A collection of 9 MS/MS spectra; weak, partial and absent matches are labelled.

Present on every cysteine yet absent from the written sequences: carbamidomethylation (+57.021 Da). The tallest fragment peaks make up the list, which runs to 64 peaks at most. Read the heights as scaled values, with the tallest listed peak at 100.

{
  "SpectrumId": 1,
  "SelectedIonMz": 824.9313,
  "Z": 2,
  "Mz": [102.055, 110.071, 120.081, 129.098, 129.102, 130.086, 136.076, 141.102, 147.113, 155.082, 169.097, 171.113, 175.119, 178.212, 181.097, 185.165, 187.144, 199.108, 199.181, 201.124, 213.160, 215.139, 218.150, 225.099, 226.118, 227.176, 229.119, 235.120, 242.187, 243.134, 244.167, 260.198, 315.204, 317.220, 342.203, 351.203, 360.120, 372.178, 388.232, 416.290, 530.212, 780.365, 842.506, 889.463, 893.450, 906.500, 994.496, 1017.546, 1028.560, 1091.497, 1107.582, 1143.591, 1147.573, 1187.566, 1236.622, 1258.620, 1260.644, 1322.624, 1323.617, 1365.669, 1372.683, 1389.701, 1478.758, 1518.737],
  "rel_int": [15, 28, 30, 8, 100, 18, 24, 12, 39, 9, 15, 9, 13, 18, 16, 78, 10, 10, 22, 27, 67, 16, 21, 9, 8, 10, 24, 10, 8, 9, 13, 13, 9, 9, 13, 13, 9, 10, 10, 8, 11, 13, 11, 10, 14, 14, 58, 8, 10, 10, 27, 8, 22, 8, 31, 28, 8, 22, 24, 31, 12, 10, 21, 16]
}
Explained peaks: 175.12 y1 | 388.23 y3 | 780.37 y6 | 893.45 y7 | 994.50 y8 | 1107.58 y9 | 1236.62 y10 | 1365.67 y11 | 1478.76 y12 | 171.11 b1 | 372.18 int. LEE | 102.06 immonium E | 136.08 immonium Y
Ranking: {"(+42.01)-KLEEITLNYDVNR": "secure"}
Modified residues: acetylation on the N-terminus; Elemental formula: C72H117N19O25

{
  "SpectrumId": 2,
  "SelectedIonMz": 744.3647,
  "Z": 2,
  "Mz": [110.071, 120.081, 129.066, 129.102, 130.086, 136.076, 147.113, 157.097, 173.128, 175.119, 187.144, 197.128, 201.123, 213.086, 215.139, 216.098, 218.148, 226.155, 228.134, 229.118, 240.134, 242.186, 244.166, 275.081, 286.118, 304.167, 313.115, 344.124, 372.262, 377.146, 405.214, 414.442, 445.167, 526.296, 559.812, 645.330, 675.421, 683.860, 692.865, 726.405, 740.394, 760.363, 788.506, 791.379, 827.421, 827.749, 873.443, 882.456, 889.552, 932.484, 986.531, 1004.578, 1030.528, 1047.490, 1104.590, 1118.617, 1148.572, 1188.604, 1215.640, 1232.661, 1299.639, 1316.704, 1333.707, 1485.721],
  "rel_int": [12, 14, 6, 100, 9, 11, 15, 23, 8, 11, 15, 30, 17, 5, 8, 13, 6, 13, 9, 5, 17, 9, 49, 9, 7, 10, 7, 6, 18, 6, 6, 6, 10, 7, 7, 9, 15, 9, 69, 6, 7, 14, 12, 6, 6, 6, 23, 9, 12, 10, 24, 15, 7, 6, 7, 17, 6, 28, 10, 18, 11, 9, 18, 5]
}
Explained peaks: no ion series assigned
Ranking: no peptide assigned

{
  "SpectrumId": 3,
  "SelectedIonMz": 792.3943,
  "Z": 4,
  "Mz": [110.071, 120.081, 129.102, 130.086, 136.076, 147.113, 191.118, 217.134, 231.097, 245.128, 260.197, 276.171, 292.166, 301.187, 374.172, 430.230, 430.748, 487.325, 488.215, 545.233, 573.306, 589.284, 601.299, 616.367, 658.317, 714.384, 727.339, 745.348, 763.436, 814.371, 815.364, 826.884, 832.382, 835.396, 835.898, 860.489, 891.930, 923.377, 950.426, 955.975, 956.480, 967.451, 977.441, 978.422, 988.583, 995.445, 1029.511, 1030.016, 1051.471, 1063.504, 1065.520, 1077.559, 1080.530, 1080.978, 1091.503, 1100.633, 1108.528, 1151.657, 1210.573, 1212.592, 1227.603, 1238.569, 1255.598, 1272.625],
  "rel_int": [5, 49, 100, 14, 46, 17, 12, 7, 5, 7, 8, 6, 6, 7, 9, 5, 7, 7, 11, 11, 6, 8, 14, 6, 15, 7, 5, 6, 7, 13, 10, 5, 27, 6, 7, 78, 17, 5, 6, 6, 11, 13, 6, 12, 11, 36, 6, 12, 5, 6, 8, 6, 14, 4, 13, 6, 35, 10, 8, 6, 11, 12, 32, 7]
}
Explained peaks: no ion series assigned
Ranking: none found

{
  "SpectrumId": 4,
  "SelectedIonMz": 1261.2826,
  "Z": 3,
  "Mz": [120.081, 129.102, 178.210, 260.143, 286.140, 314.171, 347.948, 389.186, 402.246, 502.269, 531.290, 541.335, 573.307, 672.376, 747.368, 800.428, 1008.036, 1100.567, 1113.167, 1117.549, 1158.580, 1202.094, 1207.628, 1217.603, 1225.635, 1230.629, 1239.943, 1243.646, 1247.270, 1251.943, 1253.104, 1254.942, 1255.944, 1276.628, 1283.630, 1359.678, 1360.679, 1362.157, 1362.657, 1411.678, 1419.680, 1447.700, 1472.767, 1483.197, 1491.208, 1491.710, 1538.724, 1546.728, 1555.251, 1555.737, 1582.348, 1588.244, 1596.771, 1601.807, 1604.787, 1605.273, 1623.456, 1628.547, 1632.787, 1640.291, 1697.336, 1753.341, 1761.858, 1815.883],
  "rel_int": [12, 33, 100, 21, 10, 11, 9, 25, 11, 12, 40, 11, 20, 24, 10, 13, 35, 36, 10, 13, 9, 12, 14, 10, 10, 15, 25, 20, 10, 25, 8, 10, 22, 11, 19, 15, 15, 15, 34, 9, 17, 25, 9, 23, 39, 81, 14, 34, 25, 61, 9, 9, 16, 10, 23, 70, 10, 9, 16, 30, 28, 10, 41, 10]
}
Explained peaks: no ion series assigned
Ranking: no reliable match

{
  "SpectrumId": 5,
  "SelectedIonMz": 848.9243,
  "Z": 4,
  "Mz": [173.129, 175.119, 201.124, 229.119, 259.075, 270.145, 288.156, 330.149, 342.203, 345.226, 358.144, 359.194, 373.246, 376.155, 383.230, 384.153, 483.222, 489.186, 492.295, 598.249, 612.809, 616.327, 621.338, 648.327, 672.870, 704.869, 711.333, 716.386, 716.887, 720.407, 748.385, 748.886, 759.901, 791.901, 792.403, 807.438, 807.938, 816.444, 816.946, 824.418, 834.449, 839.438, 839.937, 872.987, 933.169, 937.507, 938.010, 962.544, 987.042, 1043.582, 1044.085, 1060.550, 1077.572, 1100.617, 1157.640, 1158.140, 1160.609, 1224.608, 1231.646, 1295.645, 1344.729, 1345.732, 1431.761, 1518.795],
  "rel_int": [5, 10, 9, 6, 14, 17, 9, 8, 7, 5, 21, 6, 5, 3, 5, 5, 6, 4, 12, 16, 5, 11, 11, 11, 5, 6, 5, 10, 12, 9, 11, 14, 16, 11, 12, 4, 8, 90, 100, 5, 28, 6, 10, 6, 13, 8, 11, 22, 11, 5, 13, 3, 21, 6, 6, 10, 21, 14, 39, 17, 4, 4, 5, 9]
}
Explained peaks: no ion series assigned
Ranking: no reliable match

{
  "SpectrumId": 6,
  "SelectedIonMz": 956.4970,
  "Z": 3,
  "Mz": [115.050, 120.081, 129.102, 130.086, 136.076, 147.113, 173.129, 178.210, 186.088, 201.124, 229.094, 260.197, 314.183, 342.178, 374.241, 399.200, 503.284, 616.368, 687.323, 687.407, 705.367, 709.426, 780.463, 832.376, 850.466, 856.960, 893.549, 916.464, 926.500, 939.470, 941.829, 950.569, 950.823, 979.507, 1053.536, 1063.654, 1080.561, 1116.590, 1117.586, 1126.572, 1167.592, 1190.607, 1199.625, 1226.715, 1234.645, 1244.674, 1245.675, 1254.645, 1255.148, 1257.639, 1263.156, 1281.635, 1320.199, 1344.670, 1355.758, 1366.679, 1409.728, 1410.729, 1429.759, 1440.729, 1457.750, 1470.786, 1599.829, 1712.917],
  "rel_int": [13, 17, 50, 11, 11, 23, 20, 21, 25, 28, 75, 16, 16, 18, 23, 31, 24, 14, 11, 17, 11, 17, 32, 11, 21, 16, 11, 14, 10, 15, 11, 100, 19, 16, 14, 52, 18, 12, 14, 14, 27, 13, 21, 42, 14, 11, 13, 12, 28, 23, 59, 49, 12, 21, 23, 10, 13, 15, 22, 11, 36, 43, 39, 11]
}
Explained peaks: no ion series assigned
Ranking: unknown

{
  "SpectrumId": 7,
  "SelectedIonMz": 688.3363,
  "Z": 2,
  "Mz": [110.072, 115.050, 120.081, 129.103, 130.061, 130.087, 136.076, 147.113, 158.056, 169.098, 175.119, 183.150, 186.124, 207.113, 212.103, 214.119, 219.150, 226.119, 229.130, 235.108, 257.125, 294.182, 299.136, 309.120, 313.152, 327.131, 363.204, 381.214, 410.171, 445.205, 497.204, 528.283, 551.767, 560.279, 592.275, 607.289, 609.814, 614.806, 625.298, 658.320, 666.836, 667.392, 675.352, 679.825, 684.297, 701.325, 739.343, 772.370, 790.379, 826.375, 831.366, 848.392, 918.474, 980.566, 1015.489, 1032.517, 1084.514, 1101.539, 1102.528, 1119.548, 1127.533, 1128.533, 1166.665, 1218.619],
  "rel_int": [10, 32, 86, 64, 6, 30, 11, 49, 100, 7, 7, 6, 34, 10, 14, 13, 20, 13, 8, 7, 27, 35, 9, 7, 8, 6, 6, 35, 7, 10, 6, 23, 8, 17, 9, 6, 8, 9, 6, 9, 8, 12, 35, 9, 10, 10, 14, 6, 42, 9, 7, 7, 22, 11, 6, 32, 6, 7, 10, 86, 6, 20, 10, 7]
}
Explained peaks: 147.11 y1 | 294.18 y2 | 381.21 y3 | 528.28 y4 | 675.35 y5 | 790.38 y6 | 918.47 y7 | 1032.52 y8 | 1119.55 y9 | 560.28 y9++ | 1218.62 y10 | 609.81 y10++ | 129.10 y1-H2O | 130.09 y1-NH3 | 363.20 y3-H2O | 658.32 y5-NH3 | 772.37 y6-H2O | 1015.49 y8-NH3 | 1101.54 y9-H2O | 1102.53 y9-NH3 | 551.77 y9-NH3++ | 679.83 precursor-NH3++ | 207.11 int. FS-CO | 235.11 int. FS | 410.17 int. DFF | 445.21 int. SNKD | 497.20 int. DFFS | 120.08 immonium F
Ranking: {"(+42.01)-N(+0.98)VSNKDFFSFK": "favoured", "(+42.01)-NVSNKDFFSFK as its M+1 isotope": "outside chance"}

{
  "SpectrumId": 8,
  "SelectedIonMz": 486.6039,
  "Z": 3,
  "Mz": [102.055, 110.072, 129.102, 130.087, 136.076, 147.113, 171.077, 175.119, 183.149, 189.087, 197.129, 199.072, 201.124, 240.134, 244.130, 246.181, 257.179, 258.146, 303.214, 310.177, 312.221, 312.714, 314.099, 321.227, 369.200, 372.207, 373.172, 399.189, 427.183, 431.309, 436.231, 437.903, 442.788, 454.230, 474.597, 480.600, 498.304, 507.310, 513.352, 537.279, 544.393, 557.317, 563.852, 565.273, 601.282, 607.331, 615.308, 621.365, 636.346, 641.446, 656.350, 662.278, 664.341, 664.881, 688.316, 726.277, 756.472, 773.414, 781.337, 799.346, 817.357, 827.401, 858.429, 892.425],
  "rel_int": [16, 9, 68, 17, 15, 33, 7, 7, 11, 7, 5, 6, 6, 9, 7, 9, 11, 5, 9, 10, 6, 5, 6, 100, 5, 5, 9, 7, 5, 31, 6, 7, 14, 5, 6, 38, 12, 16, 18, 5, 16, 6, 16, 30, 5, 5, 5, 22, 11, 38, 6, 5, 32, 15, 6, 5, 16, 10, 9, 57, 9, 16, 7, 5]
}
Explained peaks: no ion series assigned
Ranking: no reliable match

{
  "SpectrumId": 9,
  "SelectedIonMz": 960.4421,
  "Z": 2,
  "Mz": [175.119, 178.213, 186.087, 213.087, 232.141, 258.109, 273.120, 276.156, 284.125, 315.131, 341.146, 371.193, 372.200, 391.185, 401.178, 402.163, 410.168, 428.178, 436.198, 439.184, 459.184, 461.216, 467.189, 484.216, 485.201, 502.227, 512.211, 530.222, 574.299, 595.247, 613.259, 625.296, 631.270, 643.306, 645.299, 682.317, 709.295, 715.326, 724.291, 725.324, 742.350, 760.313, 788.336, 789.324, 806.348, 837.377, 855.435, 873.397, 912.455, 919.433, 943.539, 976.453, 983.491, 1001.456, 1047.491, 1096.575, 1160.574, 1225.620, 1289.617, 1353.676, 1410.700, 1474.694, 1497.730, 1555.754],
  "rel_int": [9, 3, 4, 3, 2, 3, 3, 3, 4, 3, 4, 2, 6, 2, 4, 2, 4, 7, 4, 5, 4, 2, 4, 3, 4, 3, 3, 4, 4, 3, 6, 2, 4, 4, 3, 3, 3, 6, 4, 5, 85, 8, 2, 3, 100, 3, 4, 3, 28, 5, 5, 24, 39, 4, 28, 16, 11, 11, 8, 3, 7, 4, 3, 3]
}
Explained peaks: 175.12 y1 | 232.14 y2 | 436.20 y4 | 709.30 y7 | 806.35 y8 | 919.43 y9 | 976.45 y10 | 1047.49 y11 | 1160.57 y12 | 1289.62 y13 | 1474.69 y15 | 631.27 b7 | 760.31 b8 | 873.40 b9 | 1001.46 b11 | 372.20 y4-CH4SO | 645.30 y7-CH4SO | 742.35 y8-CH4SO | 788.34 y8-H2O | 789.32 y8-NH3 | 855.44 y9-CH4SO | 912.46 y10-CH4SO | 983.49 y11-CH4SO | 1096.58 y12-CH4SO | 1225.62 y13-CH4SO | 1353.68 y14-CH4SO | 1410.70 y15-CH4SO | 1497.73 y16-CH4SO | 213.09 b2-H2O | 284.13 b3-H2O | 341.15 b4-H2O | 428.18 b5-H2O | 485.20 b6-H2O | 613.26 b7-H2O | 186.09 int. GQ | 258.11 int. QE | 273.12 int. SGQ | 315.13 int. GQE | 371.19 int. QEI | 402.16 int. SGQE
Ranking: {"ETAGSGQEIAGIPGSEGM(+15.99)GR": "secure"}
Modified residues: oxidation on M18; Elemental formula: C76H126N24O32S

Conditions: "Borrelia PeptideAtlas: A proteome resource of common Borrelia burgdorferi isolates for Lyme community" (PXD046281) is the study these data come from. Source species: Borreliella burgdorferi.